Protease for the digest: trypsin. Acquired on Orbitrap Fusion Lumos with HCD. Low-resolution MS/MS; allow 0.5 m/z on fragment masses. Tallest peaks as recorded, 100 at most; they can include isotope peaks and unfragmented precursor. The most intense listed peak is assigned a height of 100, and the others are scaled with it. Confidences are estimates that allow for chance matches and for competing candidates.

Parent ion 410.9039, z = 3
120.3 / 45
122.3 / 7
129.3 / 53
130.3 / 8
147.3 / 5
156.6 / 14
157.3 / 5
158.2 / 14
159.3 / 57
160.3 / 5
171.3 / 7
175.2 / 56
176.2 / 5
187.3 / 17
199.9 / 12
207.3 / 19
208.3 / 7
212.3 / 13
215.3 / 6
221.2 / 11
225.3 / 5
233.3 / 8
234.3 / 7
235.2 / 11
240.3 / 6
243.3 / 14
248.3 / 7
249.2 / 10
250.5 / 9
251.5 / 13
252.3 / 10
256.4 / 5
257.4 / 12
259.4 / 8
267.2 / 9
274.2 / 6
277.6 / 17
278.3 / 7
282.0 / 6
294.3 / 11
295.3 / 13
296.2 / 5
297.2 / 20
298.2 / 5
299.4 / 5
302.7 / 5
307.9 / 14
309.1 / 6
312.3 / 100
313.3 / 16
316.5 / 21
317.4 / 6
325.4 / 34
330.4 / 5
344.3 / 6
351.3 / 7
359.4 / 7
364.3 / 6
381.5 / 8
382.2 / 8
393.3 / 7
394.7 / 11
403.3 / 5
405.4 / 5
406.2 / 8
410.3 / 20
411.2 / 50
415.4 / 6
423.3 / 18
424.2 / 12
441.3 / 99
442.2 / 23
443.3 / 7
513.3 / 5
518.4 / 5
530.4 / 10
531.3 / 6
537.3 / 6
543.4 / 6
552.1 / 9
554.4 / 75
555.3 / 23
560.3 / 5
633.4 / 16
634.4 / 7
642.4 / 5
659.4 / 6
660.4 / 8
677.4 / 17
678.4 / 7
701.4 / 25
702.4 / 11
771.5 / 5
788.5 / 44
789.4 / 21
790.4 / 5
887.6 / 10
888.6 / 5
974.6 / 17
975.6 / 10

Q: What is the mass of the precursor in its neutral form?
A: 1229.690 Da, found by subtracting 1.00728 from the m/z and multiplying the difference by 3.

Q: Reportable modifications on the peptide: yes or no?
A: Nope.

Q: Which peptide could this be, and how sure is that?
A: KKSVSFLEHR, 99%

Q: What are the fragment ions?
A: 312.3 = y2, 441.3 = y3, 554.4 = y4, 175.2 = y1, 129.3 = b2++, 120.3 = imm(F), 788.5 = y6, 701.4 = y5, 555.3 = y4 iso1, 442.2 = y3 iso1, 789.4 = y6 iso1, 423.3 = y3-H2O, 974.6 = y8, 677.4 = b6, 156.6 = y2++, 295.3 = y2-NH3, 702.4 = y5 iso1, 394.7 = y6++, 887.6 = y7, 530.4 = b5, 975.6 = y8 iso1, 552.1 = y9++, 678.4 = b6 iso1, 351.3 = y5++, 344.3 = b3, 537.3 = y4-NH3, 659.4 = b6-H2O, 771.5 = y6-NH3, 888.6 = y7 iso1

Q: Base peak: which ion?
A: What appears at m/z 312.3 is y2, namely the last 2 residues (HR), charge 1+.